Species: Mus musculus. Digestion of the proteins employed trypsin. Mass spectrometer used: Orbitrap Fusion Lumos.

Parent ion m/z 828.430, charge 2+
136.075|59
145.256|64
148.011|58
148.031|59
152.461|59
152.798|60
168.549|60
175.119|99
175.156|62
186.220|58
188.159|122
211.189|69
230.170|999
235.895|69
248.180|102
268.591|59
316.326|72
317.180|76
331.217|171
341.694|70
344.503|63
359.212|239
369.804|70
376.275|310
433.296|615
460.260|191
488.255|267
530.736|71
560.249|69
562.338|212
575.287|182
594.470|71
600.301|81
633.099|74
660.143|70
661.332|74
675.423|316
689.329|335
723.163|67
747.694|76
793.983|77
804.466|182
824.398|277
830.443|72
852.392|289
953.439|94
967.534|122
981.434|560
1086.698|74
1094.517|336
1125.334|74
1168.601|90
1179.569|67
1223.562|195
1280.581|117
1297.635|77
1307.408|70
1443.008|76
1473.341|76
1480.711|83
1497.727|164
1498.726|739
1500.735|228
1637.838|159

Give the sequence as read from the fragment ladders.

The uncharged mass of the precursor at m/z 828.430 (2+) is 1654.845 Da.

y ladder, starting at 19.018 for water plus a proton, read from the C-terminus:
y1 376.275: +357.257 = K(+229.16)
y2 433.296: +57.021 = G
y3 562.338: +129.042 = E
y4 675.423: +113.085 = L/I
y5 804.466: +129.043 = E
y6 967.534: +163.068 = Y
y8 1168.601: +201.067 = possibly N + S (order not shown)
y9 1297.635: +129.034 = E
MH+ - last y ion: 358.22 = E with the terminal +229.16

b series (read from the N-terminus; start 1.007, a proton):
b1 359.212: +358.205 = E with the terminal +229.16
b2 488.255: +129.043 = E
b3 575.287: +87.032 = S
b4 689.329: +114.042 = N
b5 852.392: +163.063 = Y
b6 981.434: +129.042 = E
b7 1094.517: +113.083 = L/I
b8 1223.562: +129.045 = E
b9 1280.581: +57.019 = G
What remains between the final b ion and the whole peptide (MH+, less water)? 357.26 = K(+229.16)

The match is (tmt)-EESNYELEGK(tmt) (calculated mass 1654.846 Da). The masses do not tell L from I, so that choice is not read from the ladders.

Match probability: 99%
Annotation: cleaved tag at 230.170, y2 at 433.296, b6 at 981.434, b7 at 1094.517, b4 at 689.329, y4 at 675.423, y1 at 376.275, b5 at 852.392, a5 at 824.398, b2 at 488.255, b1 at 359.212, y3 at 562.338, b8 at 1223.562, a2 at 460.260, b3 at 575.287, y5 at 804.466, a1 at 331.217, y6 at 967.534, b9 at 1280.581, a6 at 953.439, y8 at 1168.601, y9 at 1297.635, a4 at 661.332, Imm-Y at 136.075